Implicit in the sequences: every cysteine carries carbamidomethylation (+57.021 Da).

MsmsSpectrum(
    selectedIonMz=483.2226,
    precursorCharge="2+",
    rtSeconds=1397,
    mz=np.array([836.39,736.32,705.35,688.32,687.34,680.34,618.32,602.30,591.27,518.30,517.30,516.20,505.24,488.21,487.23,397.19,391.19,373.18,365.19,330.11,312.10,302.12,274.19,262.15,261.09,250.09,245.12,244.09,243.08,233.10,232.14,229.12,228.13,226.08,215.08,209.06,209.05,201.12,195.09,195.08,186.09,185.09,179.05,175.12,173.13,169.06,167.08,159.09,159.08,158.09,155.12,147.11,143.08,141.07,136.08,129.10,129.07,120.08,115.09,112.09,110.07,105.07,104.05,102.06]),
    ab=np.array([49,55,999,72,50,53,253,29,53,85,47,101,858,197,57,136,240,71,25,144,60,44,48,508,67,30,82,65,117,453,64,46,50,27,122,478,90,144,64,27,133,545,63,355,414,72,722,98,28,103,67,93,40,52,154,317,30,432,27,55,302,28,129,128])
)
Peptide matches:
1. EMSLNESR, possible
2. EMSINESR, possible
Neutral mass: 964.431 Da
Marked peaks, assuming the first:
705.35: y6
505.24: y4
262.15: y2
233.10: a2
173.13: internal SL-CO
175.12: y1
618.32: y5
391.19: y3
488.21: y4-NH3
201.12: internal SL
330.11: b3-H2O
104.05: immonium M
102.06: a1
243.08: b2-H2O
158.09: y1-NH3
245.12: y2-NH3
688.32: y6-NH3
373.18: y3-H2O
261.09: b2
244.09: internal NE
487.23: y4-H2O
112.09: immonium R-NH3
687.34: y6-H2O
228.13: internal LN
836.39: y7
226.08: internal NE-H2O

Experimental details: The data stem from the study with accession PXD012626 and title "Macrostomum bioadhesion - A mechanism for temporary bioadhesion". The sample was prepared from Macrostomum lignano. Experimental condition: strain: DV1; material: tail tissue; extract: deglycosylated. Proteolytic enzyme: trypsin. Fragmentation was carried out by HCD, with Q Exactive as the instrument.